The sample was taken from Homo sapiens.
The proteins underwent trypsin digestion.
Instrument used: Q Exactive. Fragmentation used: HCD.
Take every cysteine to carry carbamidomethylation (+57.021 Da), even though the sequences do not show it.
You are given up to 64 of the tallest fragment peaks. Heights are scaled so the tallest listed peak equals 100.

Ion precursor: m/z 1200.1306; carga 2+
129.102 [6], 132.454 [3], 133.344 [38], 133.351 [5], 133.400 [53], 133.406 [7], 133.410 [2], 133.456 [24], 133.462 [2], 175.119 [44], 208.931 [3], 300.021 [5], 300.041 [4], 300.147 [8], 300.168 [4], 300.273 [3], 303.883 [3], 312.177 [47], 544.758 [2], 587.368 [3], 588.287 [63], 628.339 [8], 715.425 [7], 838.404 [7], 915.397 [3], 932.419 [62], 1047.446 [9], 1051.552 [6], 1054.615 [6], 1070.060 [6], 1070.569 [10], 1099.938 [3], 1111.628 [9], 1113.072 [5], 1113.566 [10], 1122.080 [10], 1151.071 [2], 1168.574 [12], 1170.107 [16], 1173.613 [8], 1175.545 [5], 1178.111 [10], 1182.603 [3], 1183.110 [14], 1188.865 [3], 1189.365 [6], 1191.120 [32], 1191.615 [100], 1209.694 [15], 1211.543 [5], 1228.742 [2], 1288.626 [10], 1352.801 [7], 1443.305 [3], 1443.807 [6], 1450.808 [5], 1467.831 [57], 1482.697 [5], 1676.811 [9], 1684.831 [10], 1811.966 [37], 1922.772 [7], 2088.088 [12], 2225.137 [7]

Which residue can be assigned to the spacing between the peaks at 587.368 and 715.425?
Gap 128.057: glutamine (Q), residue mass 128.059.

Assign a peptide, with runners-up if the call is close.
RALVFQPVAELKDQTDFEHR 99%

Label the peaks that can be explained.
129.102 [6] [unassigned], 132.454 [3] [unassigned], 133.344 [38] [unassigned], 133.351 [5] [unassigned], 133.400 [53] [unassigned], 133.406 [7] [unassigned], 133.410 [2] [unassigned], 133.456 [24] [unassigned], 133.462 [2] [unassigned], 175.119 [44] [y1], 208.931 [3] [unassigned], 300.021 [5] [unassigned], 300.041 [4] [unassigned], 300.147 [8] [unassigned], 300.168 [4] [unassigned], 300.273 [3] [unassigned], 303.883 [3] [unassigned], 312.177 [47] [y2], 544.758 [2] [unassigned], 587.368 [3] [b5], 588.287 [63] [y4], 628.339 [8] [unassigned], 715.425 [7] [b6], 838.404 [7] [unassigned], 915.397 [3] [y7-NH3], 932.419 [62] [y7], 1047.446 [9] [y8], 1051.552 [6] [unassigned], 1054.615 [6] [unassigned], 1070.060 [6] [unassigned], 1070.569 [10] [unassigned], 1099.938 [3] [unassigned], 1111.628 [9] [b10], 1113.072 [5] [b19++], 1113.566 [10] [y19-NH3++], 1122.080 [10] [y19++], 1151.071 [2] [unassigned], 1168.574 [12] [unassigned], 1170.107 [16] [unassigned], 1173.613 [8] [unassigned], 1175.545 [5] [y9], 1178.111 [10] [unassigned], 1182.603 [3] [unassigned], 1183.110 [14] [unassigned], 1188.865 [3] [unassigned], 1189.365 [6] [unassigned], 1191.120 [32] [precursor-H2O++], 1191.615 [100] [precursor-NH3++], 1209.694 [15] [unassigned], 1211.543 [5] [unassigned], 1228.742 [2] [unassigned], 1288.626 [10] [y10], 1352.801 [7] [b12], 1443.305 [3] [unassigned], 1443.807 [6] [unassigned], 1450.808 [5] [b13-NH3], 1467.831 [57] [b13], 1482.697 [5] [unassigned], 1676.811 [9] [unassigned], 1684.831 [10] [y14], 1811.966 [37] [b16], 1922.772 [7] [unassigned], 2088.088 [12] [b18], 2225.137 [7] [b19]

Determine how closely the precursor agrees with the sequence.
The m/z should be 1200.1269 in theory, so the error is +3.0 ppm.

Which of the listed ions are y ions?
y1, y2, y4, y7, y8, y9, y10, y14 and y19.